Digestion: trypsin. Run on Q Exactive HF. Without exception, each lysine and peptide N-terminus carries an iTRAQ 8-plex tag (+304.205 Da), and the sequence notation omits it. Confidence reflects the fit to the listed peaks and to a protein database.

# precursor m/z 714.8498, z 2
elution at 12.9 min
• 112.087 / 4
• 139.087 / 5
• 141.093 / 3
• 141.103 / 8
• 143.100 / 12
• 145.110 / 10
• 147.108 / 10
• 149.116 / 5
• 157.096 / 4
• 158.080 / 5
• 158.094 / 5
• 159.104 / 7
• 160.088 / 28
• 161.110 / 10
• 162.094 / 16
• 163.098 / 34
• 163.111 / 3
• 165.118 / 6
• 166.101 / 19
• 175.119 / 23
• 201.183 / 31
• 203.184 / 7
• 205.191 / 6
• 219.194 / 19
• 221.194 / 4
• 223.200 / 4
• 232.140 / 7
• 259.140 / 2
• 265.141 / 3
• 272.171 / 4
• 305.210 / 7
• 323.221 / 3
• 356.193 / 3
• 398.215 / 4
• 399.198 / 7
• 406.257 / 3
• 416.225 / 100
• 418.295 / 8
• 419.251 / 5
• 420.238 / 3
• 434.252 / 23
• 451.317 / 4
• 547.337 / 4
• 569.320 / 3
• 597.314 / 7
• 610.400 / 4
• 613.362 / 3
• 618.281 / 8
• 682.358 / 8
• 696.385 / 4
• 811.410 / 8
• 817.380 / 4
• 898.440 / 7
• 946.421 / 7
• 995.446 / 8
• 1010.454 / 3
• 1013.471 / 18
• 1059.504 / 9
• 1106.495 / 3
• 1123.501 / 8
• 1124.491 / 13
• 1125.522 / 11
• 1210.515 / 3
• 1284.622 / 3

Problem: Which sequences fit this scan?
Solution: EYVDSDPSGR
Certainty: 99%

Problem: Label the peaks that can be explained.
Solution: 112.087: R-17 immonium, 158.094: y1-17, 175.119: y1, 232.140: y2, 305.210: cleaved tag, 398.215: y4-18, 399.198: y4-17, 406.257: a1, 416.225: y4, 434.252: b1, 569.320: a2, 597.314: b2, 618.281: y6, 696.385: b3, 811.410: b4, 898.440: b5, 995.446: y9, 1013.471: b6

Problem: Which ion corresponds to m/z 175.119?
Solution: m/z 175.119 is assigned as y1, that is, the last residue (R), charge 1+.